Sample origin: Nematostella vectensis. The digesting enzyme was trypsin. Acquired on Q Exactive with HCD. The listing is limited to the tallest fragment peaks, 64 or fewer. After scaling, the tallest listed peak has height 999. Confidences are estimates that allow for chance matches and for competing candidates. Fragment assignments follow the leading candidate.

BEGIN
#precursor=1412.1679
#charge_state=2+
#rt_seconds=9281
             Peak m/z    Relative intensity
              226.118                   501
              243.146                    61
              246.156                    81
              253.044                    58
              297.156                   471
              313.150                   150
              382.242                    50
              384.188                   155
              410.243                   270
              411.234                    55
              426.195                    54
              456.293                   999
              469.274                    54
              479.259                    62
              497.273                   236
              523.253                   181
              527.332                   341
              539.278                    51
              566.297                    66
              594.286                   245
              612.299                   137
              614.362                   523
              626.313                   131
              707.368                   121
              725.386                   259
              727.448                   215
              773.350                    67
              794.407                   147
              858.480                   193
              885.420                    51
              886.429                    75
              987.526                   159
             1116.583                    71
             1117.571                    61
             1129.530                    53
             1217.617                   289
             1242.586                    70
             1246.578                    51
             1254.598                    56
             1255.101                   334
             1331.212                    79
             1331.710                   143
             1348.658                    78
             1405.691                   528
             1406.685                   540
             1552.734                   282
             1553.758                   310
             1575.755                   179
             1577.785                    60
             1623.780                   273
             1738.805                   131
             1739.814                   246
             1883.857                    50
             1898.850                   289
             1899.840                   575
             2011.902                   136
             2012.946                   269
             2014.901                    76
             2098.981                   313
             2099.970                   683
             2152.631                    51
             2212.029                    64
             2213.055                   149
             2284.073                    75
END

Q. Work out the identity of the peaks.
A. {"246.16": "y2", "456.29": "y4", "527.33": "y5", "614.36": "y6", "727.45": "y7", "858.48": "y8", "987.53": "y9", "1116.58": "y10", "1217.62": "y11", "1348.66": "y12", "1405.69": "y13", "1552.73": "y14", "1623.78": "y15", "1738.81": "y16", "1898.85": "y17", "2011.90": "y18", "2098.98": "y19", "2212.03": "y20", "1254.60": "y23 2+", "612.30": "b6", "725.39": "b7", "523.25": "b5-H2O", "594.29": "b6-H2O", "707.37": "b7-H2O", "794.41": "b8-H2O", "226.12": "internal PQ", "297.16": "internal PQA", "313.15": "internal SPQ", "384.19": "internal SPQA", "410.24": "internal PQAL", "497.27": "internal PQALS", "1406.69": "y13 iso1", "1739.81": "y16 iso1", "1899.84": "y17 iso1", "2099.97": "y19 iso1"}

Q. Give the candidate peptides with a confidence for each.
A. EVSPQALSLC[+57.0215]DAFGMTEEMLSAPIAR (prob. 0.99)